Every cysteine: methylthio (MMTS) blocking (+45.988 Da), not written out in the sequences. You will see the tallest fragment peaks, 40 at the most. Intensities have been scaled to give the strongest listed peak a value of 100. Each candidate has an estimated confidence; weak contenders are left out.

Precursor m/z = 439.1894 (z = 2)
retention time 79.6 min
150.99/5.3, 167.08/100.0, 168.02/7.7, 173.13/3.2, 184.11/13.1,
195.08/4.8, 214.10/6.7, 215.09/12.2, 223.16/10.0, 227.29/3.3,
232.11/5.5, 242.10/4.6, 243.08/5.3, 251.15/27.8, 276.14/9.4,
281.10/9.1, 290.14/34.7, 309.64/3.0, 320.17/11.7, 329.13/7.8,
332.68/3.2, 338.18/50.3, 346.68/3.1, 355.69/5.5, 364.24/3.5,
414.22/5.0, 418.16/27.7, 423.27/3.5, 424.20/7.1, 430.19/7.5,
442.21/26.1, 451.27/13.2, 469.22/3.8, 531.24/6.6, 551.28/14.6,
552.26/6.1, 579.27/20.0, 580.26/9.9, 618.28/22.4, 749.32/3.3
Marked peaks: 168.02 y_1+, 281.10 y_2+, 418.16 y_3+, 531.24 y_4+, 618.28 y_5+, 309.64 y_5++, 749.32 y_6+, 355.69 b_6++, 242.10 b_2-H2O+, 243.08 b_2-NH3+, 329.13 b_3-H2O+, 442.21 b_4-H2O+, 579.27 b_5-H2O+, 580.26 b_5-NH3+, 290.14 b_5-H2O++, 346.68 b_6-H2O++, 232.11 a_2+, 430.19 prec-H2O++, 320.17 internal-SLH-H2O, 338.18 internal-SLH, 364.24 internal-LHL, 451.27 internal-SLHL, 469.22 internal-MSLH
Putative peptide: QMSLHLC, confident, 99%
PTMs: only the fixed ones
Monoisotopic mass: 876.3656 Da
Error: -1.5 ppm
Bonds covered: 6 of 6
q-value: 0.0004
Residues whose order the peaks leave open: none

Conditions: Source organism: Arabidopsis thaliana. Proteolysis was carried out with trypsin. The fragmentation method was HCD, and the measurements were made on Orbitrap Exploris 480.